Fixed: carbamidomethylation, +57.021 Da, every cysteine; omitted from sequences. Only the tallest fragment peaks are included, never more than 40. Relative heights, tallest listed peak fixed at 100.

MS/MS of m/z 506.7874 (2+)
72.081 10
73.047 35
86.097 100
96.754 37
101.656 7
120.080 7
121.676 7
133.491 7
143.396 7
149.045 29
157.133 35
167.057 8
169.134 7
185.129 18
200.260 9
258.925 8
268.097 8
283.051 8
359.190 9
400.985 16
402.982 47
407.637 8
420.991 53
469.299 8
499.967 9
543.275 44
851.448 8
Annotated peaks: 72.08 = imm(V); 86.10 = imm(L/I); 157.13 = a2; 185.13 = b2; 359.19 = y3; 543.28 = y5
Best match: IASVVPSPDK (prob. 90%)
Modified residues: none
Chemical formula: C45H77N11O15
Calculated mass: 1011.5601 Da
Error: +0.2 ppm
Matched intensity: 39%
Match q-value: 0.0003
Protein: Peroxisomal bifunctional enzyme (TRIADDRAFT_63801, B3RQJ3)
Neutral mass: 1011.560 Da
Order taken from the database: I1-A2, S3-V5, P6-S7, P8-K10

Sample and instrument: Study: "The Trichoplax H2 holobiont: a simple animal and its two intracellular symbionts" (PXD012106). The sample is from Trichoplax sp. H2. Metaproteomics of whole Trichoplax H2 animals hosting two intracellular bacterial symbionts. Pooled samples of 10 or 30 individuals were analysed to characterise symbiont physiology. No experimental contrast between conditions is designed. Recorded for this sample: material: whole animals. The digesting enzyme was trypsin. Setup: Q Exactive, HCD.